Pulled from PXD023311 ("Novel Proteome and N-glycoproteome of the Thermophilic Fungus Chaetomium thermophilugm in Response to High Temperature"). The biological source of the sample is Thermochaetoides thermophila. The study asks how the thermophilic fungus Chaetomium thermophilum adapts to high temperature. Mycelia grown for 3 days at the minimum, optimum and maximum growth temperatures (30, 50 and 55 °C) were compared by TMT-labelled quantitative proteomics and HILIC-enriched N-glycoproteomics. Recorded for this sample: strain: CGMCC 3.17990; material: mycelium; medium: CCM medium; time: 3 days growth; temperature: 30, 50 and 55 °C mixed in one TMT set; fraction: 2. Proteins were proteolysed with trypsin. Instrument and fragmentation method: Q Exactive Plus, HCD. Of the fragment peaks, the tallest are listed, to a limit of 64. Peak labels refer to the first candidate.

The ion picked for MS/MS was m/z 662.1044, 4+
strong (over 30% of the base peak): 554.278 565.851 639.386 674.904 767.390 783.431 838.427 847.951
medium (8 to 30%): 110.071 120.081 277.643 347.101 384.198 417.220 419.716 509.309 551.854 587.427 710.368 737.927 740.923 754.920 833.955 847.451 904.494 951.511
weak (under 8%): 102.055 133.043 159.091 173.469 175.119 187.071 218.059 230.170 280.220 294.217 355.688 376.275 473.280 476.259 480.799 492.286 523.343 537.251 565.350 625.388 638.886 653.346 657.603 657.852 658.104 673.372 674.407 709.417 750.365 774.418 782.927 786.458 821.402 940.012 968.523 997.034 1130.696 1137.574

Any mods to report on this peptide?
Yes. Modification(s): a TMT 6/10/11-plex tag on the N-terminus, a TMT 6/10/11-plex tag on K1 and carbamidomethylation on C9.

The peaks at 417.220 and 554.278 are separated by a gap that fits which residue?
Gap of 137.058 observed, consistent with residue mass 137.059 for histidine (H).

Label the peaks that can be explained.
| m/z | ion |
|---|---|
| 102.055 | immonium E |
| 110.071 | immonium H |
| 120.081 | immonium F |
| 133.043 | immonium C(cam) |
| 175.119 | y1 |
| 187.071 | internal EG |
| 218.059 | internal C[+57.0215]G |
| 230.170 | cleaved tag |
| 277.643 | y5++ |
| 294.217 | b1++ |
| 347.101 | internal C[+57.0215]GE |
| 355.688 | y7++ |
| 384.198 | y8++ |
| 417.220 | y4 |
| 419.716 | y9++ |
| 476.259 | y10++ |
| 480.799 | b4++ |
| 509.309 | b5++ |
| 537.251 | y5-NH3 |
| 554.278 | y5 |
| 565.851 | b6++ |
| 587.427 | b1 |
| 639.386 | b7++ |
| 653.346 | y6 |
| 657.603 | parent-H2O++++ |
| 657.852 | parent-NH3++++ |
| 658.104 | parent-NH3++++ 13C |
| 674.904 | b8++ |
| 710.368 | y7 |
| 750.365 | y8-NH3 |
| 754.920 | b9++ |
| 767.390 | y8 |
| 774.418 | b10-H2O++ |
| 783.431 | b10++ |
| 821.402 | y9-NH3 |
| 838.427 | y9 |
| 847.951 | b11++ |
| 904.494 | b12++ |
| 940.012 | b13++ |
| 951.511 | y10 |
| 968.523 | b14++ |
| 997.034 | b15++ |
| 1130.696 | b6 |
| 1137.574 | y12 |

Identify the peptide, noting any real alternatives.
[+229.1629]-K[+229.1629]PFEGLFAC[+57.0215]GELAGGVHGANR [0.99]

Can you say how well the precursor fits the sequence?
From the calculated m/z, 662.1060, an error of -2.4 ppm follows.

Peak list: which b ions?
b1, b4, b5, b6, b7, b8, b9, b10, b11, b12, b13, b14 and b15.

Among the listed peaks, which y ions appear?
y1, y4, y5, y6, y7, y8, y9, y10 and y12.

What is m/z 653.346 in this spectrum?
At m/z 653.346 the ion is y6, which denotes the last 6 residues (VHGANR), charge 1+.